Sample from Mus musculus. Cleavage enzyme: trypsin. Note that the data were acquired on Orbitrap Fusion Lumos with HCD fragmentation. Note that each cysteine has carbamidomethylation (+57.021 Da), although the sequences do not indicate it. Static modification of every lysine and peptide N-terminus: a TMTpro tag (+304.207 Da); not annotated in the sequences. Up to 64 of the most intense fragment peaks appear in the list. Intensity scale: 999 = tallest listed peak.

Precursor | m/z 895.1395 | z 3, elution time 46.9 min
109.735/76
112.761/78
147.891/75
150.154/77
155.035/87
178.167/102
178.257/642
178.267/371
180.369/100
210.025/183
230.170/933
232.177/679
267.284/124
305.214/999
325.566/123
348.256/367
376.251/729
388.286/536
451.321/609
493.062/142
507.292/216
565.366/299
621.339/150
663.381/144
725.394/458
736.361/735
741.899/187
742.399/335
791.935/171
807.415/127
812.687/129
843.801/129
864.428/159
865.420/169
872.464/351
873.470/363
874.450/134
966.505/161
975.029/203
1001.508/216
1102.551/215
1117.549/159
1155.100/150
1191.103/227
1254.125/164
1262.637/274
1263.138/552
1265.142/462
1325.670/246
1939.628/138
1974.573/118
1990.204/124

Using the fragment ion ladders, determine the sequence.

At charge 3+, a precursor m/z of 895.1395 gives a neutral mass of 2682.397 Da.

From a start of water plus a proton (19.018), the y ions read from the C-terminal end:
y1 451.321: +432.303 = K(+304.21)
y2 565.366: +114.045 = N
y3 725.394: +160.028 = C(+57.02)
y4 872.464: +147.070 = F
y5 1001.508: +129.044 = E
y6 1102.551: +101.043 = T
Subtract the last y ion from the whole peptide (MH+): 1580.85 = unidentified residues

The b series is read from the N-terminus and starts from a proton (1.007):
b1 376.251: +375.244 = A with the terminal +304.21
b2 507.292: +131.041 = M
b3 621.339: +114.047 = N
b4 736.361: +115.022 = D
b5 864.428: +128.067 = Q

Given the precursor mass, the b ion at 864.428 and the y ion at 1102.551 break bonds that are 717.43 apart: unidentified residues

So far the sequence reads AMNDQ[717.43]TEFCNK, with masses in place of the unread parts.

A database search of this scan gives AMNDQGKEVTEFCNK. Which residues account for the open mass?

717.43 = GK[+304.2071]EV (calculated 717.435)
Whole peptide: calculated 2682.393 Da, measured 2682.397.

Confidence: 0.99
Explained peaks:
305.214	intact tag
348.256	a1
376.251	b1
451.321	y1
507.292	b2
565.366	y2
621.339	b3
725.394	y3
736.361	b4
741.899	b8++
742.399	b8++ iso1
864.428	b5
872.464	y4
873.470	y9-NH3++
1001.508	y5
1102.551	y6